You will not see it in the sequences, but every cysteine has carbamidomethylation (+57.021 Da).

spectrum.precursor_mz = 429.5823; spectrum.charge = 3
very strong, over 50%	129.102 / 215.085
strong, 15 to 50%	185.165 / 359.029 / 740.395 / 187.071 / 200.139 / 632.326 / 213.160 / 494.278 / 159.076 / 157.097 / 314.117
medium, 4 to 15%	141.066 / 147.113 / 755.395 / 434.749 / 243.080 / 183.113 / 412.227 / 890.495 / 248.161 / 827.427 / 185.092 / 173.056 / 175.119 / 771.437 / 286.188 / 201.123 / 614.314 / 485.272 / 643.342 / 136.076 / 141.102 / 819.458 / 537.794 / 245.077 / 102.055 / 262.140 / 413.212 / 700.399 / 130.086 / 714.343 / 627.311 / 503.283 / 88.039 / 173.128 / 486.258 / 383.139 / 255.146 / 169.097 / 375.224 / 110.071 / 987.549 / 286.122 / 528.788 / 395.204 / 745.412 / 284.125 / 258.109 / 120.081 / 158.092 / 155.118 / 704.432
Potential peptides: unidentified

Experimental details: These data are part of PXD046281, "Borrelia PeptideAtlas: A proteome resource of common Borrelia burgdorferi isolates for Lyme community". The sample is from Borreliella burgdorferi. Sample conditions: run type: fraction series; strain: B31-5A4; extract: total proteome, high pH reversed-phase fractionation; fraction: fraction 5.